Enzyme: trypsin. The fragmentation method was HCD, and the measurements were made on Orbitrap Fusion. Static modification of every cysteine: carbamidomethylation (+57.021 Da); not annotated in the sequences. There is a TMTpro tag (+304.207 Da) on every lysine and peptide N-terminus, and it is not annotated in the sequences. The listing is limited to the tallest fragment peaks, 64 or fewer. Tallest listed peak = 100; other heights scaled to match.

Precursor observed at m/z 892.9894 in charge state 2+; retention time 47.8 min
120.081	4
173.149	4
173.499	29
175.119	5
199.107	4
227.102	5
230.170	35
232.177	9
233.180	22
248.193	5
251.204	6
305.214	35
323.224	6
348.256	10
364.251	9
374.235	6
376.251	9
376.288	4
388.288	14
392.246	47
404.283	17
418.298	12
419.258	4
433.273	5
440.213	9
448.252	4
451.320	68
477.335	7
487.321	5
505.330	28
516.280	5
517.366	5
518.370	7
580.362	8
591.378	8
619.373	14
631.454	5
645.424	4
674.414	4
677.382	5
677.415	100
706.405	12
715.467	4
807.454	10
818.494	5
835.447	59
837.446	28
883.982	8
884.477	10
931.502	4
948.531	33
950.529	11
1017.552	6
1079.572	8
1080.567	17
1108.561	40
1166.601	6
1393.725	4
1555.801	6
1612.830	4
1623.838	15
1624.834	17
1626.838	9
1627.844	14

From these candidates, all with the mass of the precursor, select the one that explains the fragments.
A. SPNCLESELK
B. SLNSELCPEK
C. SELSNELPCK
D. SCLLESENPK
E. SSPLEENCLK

Option B. Tally of matched b and y ions: 3 for A, 15 for B, 5 for C, 3 for D and 3 for E.

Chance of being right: 0.99
What each peak is:
int(PE-CO) 199.107
int(PE) 227.102
tag ion 305.214
a1 364.251
b1 392.246
y1 451.320
a2 477.335
b2-H2O 487.321
b2 505.330
y2 580.362
a3 591.378
b3 619.373
y3 677.415
b4 706.405
a5 807.454
b5 835.447
y4 837.446
precursor-H2O^2 883.982
precursor-NH3^2 884.477
b6-NH3 931.502
b6 948.531
y5 950.529
y6 1079.572
a7 1080.567
b7 1108.561
y7 1166.601
y9 1393.725